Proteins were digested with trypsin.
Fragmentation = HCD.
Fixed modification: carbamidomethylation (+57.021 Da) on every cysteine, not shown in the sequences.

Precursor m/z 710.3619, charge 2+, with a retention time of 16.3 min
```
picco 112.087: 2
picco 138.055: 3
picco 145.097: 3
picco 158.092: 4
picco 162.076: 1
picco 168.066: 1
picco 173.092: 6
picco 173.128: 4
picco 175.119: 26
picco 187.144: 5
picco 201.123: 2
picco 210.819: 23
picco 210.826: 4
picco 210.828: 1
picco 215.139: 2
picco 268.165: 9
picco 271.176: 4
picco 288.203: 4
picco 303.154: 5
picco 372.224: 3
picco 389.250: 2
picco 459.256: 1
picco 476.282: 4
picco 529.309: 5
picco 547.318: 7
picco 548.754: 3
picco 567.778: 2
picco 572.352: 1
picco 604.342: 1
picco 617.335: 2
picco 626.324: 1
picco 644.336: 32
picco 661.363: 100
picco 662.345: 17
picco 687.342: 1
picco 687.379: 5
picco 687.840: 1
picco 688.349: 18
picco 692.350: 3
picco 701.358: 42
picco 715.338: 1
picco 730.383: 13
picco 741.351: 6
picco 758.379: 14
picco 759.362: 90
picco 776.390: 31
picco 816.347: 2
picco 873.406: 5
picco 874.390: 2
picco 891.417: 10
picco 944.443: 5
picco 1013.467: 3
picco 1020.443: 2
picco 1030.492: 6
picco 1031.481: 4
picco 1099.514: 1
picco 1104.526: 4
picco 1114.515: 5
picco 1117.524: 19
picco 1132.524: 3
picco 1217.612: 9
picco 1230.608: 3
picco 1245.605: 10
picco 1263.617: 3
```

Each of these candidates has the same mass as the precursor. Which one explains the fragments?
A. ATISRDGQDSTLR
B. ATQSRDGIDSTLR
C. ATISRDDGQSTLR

Answer: C
The number of matched b and y ions is 15 for A, 9 for B and 17 for C.

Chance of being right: 99%
Explained peaks:
immonium R-NH3: 112.087
a2+: 145.097
y1-NH3+: 158.092
b2+: 173.092
internal-IS-CO: 173.128
y1+: 175.119
internal-TI-CO: 187.144
internal-IS: 201.123
internal-TI: 215.139
b3-H2O+: 268.165
y2-NH3+: 271.176
y2+: 288.203
y3-NH3+: 372.224
y3+: 389.250
y4-NH3+: 459.256
y4+: 476.282
b5+: 529.309
y10++: 567.778
y5+: 604.342
b6-H2O+: 626.324
b6+: 644.336
y6+: 661.363
parent-H2O++: 701.358
b7-H2O+: 741.351
y7-H2O+: 758.379
b7+: 759.362
y7+: 776.390
y8-H2O+: 873.406
y8-NH3+: 874.390
y8+: 891.417
b9+: 944.443
b10-H2O+: 1013.467
y9-NH3+: 1030.492
b10+: 1031.481
a11+: 1104.526
b11-H2O+: 1114.515
y10-NH3+: 1117.524
b11+: 1132.524
a12+: 1217.612
y11-NH3+: 1230.608
b12+: 1245.605